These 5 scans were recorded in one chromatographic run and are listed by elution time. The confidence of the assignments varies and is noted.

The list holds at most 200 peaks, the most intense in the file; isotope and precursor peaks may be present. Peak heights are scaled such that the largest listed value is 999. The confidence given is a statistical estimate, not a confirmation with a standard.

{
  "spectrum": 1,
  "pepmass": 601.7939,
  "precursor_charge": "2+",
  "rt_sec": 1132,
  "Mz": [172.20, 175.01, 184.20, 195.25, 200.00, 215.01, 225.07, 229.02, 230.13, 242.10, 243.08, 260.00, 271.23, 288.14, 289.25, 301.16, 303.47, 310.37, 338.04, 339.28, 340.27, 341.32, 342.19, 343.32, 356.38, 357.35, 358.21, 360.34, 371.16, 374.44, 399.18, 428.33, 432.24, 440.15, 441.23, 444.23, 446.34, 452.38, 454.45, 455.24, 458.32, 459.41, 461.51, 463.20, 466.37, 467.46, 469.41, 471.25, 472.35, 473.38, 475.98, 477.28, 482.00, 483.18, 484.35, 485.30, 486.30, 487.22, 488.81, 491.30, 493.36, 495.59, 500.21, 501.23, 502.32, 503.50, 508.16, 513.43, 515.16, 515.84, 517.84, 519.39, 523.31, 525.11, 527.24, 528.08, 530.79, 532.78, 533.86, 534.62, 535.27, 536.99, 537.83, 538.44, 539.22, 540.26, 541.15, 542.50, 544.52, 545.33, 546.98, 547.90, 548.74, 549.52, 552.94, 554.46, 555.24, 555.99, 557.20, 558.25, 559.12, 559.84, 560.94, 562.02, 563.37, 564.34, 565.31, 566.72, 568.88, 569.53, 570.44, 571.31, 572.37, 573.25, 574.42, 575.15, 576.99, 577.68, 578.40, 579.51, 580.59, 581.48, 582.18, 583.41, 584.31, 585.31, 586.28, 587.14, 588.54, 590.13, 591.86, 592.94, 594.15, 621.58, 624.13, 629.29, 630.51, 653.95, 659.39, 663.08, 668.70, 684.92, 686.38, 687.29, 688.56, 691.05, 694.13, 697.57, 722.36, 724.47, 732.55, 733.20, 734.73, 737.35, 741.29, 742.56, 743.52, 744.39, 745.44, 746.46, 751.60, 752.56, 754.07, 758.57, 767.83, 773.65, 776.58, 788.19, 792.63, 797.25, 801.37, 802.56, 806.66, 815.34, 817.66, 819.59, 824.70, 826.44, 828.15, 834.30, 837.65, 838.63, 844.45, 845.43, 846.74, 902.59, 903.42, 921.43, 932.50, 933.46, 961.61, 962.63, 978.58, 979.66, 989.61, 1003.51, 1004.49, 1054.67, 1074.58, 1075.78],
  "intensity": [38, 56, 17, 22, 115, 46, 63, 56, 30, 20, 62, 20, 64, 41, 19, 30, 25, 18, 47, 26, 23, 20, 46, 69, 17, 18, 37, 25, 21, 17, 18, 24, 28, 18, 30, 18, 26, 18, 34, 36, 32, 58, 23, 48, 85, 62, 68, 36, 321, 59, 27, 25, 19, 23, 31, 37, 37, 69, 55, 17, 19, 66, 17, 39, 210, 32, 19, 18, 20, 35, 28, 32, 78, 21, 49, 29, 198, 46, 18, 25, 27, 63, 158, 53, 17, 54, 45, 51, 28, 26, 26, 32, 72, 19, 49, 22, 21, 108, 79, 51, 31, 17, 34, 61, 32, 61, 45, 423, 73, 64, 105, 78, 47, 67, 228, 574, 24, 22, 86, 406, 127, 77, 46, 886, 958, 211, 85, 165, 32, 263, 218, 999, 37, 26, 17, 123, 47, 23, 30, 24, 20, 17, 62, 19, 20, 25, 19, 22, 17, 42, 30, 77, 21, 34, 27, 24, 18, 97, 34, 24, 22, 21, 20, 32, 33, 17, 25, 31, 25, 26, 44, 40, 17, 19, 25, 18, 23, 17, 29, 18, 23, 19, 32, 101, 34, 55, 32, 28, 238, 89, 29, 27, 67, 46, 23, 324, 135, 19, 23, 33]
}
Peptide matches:
1. (+57.02)-AAASTDYYKR (0.65)
Peak identities:
ion	m/z
b2	200.00
b3	271.23
b4	358.21
b5-H2O	441.23
y3	466.37
y8^2+	502.32
y9^2+	537.83
precursor-H2O^2+	592.94
y4	629.29
b7	737.35
y5	744.39
y5 13C	745.44
y6	845.43
y7	932.50
y7 13C	933.46
y8	1003.51
y8 13C	1004.49
y9	1074.58

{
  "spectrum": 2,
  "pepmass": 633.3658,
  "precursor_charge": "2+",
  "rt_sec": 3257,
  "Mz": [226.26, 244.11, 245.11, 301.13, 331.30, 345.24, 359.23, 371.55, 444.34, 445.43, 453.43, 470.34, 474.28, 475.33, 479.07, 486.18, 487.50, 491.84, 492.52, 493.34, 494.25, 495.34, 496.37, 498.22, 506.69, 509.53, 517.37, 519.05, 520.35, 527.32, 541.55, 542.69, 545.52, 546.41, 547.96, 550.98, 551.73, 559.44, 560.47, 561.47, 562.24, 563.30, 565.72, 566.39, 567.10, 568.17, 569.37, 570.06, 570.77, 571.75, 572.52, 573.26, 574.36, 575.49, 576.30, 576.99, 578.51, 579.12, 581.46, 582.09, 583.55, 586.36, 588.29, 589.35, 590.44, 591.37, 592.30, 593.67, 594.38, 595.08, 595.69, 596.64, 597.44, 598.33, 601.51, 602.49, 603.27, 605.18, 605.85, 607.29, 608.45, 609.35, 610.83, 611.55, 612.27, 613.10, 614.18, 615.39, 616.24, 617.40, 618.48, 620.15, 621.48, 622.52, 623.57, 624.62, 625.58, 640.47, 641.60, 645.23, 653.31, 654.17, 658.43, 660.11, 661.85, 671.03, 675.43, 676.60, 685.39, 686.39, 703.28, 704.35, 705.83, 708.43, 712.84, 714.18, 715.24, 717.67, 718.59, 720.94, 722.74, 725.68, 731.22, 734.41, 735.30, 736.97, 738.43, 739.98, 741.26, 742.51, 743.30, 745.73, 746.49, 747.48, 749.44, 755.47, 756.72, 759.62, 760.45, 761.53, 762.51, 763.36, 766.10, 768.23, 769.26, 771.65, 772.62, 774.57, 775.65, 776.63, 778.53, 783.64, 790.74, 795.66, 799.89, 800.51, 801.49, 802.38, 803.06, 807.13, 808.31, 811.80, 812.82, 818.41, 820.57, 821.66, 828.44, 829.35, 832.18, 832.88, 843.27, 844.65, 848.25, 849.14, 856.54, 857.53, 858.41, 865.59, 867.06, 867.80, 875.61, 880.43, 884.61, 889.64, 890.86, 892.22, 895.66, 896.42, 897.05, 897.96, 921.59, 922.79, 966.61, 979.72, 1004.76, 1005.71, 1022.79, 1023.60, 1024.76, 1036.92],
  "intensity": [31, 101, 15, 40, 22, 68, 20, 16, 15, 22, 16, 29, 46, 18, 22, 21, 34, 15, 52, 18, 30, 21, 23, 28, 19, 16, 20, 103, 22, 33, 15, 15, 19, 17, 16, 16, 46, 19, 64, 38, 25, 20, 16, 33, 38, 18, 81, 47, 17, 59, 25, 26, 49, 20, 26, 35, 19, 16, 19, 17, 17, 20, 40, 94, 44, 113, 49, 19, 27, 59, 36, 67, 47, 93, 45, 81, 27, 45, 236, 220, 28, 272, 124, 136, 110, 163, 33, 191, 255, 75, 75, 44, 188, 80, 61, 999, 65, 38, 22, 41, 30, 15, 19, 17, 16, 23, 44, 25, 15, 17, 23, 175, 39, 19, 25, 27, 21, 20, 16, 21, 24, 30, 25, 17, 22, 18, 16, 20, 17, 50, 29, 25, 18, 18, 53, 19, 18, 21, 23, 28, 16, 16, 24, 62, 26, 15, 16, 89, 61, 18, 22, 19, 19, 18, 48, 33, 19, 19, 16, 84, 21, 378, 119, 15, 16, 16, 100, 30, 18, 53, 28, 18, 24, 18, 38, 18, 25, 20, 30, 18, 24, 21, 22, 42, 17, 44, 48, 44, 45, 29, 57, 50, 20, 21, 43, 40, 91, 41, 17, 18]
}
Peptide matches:
1. AGTFK(+57.02)LVFTPK (0.70)
Peak identities:
ion	m/z
y2	244.11
y3	345.24
y8^2+	519.05
y9^2+	569.37
y5	591.37
y5 13C	592.30
y10^2+	598.33
precursor-H2O^2+	624.62
b6	675.43
b6 13C	676.60
y6	704.35
b7	774.57
y7	889.64
b8	921.59
b9	1022.79
b9 13C	1023.60

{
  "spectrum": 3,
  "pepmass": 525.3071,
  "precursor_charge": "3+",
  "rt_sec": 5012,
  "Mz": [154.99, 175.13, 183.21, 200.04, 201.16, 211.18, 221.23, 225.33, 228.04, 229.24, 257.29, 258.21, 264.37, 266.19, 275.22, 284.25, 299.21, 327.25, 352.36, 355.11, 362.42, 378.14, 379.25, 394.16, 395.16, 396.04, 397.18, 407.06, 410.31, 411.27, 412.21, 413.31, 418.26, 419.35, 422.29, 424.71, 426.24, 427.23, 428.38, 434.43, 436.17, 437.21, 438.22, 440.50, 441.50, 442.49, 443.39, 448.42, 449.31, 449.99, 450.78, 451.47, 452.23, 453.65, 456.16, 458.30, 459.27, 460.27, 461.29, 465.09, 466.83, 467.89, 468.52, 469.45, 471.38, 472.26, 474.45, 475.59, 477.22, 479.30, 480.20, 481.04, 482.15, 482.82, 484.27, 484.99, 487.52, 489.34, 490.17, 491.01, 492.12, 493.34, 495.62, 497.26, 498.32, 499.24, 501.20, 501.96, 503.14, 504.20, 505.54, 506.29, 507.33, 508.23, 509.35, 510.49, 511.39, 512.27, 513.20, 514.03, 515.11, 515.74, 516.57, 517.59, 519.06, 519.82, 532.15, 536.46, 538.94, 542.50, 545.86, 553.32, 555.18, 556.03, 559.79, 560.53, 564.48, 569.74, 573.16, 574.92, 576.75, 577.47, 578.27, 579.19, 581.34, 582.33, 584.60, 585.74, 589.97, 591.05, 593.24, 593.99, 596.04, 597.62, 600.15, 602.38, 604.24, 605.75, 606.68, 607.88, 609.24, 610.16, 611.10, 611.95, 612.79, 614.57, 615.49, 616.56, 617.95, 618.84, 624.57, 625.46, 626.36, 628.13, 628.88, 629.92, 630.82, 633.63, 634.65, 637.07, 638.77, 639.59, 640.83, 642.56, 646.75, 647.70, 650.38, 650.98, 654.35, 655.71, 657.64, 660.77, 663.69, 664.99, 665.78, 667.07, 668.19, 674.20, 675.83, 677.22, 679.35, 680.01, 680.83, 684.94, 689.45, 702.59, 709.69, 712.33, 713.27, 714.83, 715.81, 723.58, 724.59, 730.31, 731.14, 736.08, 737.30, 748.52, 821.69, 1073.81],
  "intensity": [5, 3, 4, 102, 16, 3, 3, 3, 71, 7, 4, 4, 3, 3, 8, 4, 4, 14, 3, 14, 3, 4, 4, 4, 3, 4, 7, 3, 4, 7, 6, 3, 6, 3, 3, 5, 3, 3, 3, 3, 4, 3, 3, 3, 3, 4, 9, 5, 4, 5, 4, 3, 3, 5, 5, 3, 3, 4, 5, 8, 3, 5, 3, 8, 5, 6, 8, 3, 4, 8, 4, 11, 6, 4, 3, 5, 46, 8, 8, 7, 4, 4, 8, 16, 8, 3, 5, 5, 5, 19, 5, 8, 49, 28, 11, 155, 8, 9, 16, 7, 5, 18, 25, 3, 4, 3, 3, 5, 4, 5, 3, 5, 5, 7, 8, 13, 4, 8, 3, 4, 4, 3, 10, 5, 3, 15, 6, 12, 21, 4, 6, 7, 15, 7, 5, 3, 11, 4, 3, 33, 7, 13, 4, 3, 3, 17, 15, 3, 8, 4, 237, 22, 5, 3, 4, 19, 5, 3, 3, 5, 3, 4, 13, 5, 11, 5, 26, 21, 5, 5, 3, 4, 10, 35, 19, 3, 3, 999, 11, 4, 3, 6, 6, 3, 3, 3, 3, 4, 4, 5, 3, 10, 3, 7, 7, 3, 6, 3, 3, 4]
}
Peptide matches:
1. (+57.02)-GLVGEIIKRFEQK (0.65)
Peak identities:
ion	m/z
a2	200.04
b2	228.04
y12^3+	487.52
y10^2+	624.57
b11^2+	650.38
y11-H2O^2+	664.99
y11^2+	674.20

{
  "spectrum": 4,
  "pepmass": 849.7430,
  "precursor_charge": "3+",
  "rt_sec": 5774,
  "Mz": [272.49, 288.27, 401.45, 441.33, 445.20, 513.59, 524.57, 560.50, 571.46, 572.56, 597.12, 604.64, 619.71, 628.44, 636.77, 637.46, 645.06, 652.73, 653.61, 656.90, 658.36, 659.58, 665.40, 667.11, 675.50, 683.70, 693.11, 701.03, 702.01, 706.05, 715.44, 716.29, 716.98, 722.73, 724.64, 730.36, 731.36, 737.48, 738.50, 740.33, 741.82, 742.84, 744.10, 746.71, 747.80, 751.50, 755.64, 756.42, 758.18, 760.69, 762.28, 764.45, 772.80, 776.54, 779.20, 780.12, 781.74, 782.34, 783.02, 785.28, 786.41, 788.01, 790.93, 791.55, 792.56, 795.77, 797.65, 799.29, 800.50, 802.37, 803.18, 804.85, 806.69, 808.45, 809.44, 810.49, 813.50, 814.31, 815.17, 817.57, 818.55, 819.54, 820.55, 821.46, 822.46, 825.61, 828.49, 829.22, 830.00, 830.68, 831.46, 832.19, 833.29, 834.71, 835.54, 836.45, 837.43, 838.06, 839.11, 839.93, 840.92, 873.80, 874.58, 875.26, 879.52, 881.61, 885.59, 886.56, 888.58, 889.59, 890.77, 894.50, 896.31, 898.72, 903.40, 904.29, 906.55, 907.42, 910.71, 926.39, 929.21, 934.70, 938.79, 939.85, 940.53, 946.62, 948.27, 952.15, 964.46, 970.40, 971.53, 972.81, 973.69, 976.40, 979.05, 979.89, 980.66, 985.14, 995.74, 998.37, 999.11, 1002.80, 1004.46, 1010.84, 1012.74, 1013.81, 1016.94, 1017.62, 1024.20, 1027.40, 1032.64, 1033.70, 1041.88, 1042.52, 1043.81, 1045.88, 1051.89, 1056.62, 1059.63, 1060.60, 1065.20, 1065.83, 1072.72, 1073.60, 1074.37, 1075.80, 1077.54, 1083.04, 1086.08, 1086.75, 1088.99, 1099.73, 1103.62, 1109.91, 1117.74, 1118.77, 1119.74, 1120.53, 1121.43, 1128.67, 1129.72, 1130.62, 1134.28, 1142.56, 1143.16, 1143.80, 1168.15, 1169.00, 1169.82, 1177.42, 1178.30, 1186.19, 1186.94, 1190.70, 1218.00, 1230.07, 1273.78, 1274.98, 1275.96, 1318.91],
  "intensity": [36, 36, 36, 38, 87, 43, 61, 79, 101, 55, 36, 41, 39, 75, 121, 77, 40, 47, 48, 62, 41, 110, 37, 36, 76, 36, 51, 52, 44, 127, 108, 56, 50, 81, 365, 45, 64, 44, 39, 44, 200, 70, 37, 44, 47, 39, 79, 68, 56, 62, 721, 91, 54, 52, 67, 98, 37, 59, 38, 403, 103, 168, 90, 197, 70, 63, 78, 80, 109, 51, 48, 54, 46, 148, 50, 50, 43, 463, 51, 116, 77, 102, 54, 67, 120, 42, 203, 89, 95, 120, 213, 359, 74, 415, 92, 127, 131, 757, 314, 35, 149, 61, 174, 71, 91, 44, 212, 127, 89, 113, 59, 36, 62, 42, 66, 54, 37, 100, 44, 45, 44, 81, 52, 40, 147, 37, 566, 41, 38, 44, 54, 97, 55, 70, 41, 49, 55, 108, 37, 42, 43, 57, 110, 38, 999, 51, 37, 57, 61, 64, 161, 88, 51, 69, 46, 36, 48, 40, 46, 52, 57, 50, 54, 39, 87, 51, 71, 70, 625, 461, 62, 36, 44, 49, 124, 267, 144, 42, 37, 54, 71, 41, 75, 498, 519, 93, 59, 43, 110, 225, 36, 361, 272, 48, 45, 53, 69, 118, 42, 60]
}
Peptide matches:
1. (+57.02)-MDLTAKELTEEKETAFEFLSSA (0.20)
2. MDLTAK(+57.02)ELTEEKETAFEFLSSA (0.05)
The doubt is over which residue is modified.
Peak identities (top candidate):
ion	m/z
b19^3+	762.28
y7	800.50
b7-H2O	828.49
b14-H2O^2+	830.00
b15^2+	874.58
b16^2+	948.27
b17^2+	1012.74
b9	1060.60
b18^2+	1086.08
b19^2+	1142.56
b20^2+	1186.19

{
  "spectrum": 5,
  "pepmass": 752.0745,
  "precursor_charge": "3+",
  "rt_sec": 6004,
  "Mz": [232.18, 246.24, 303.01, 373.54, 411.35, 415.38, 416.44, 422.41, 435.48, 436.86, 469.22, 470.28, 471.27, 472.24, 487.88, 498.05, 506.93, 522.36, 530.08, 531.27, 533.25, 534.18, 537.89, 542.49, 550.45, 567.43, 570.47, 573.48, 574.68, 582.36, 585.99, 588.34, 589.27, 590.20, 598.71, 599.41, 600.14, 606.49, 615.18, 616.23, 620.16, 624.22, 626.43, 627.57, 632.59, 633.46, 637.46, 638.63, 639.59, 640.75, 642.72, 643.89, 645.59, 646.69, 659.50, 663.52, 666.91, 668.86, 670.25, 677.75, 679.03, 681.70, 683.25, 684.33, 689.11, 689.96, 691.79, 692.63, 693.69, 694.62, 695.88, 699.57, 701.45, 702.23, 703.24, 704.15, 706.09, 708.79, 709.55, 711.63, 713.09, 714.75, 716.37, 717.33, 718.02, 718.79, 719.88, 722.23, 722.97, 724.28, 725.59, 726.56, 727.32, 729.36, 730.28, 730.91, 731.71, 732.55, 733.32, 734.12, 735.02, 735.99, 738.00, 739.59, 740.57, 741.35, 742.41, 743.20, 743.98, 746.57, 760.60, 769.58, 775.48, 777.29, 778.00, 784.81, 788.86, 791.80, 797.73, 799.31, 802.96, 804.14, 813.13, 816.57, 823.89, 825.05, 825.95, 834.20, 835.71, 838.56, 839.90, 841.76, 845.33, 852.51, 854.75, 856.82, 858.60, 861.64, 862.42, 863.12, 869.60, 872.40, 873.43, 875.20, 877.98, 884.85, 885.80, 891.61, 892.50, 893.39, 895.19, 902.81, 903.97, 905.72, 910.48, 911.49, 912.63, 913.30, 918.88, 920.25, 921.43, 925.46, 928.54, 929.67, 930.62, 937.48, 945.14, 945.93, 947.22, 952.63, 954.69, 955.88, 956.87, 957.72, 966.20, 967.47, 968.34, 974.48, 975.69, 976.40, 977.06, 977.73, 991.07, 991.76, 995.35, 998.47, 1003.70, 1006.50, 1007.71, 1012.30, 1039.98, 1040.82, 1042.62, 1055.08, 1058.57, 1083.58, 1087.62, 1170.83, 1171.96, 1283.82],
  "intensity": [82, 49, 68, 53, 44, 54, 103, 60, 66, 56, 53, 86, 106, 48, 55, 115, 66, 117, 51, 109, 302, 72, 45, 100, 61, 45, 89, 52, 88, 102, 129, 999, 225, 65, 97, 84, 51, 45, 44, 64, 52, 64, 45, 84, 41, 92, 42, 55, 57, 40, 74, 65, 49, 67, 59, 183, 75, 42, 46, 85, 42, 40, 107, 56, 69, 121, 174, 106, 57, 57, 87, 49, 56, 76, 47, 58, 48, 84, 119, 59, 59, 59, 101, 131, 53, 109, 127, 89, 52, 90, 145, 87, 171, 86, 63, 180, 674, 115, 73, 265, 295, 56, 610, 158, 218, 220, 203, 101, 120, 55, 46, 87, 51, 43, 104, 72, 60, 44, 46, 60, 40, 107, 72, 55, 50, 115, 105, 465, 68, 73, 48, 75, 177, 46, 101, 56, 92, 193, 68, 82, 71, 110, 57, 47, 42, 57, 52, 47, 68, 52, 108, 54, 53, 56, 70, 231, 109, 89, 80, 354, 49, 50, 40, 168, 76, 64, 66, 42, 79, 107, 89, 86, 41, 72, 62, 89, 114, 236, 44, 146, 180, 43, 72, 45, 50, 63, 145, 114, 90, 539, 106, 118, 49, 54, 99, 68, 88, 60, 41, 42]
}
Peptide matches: unknown

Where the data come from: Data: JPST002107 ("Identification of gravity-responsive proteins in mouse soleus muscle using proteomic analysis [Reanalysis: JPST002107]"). The biological material was derived from Mus musculus. Proteins were digested with trypsin. Fragmentation by CID; spectra measured on LTQ Orbitrap Elite. Fragment masses are of low resolution, good to about 0.5 m/z.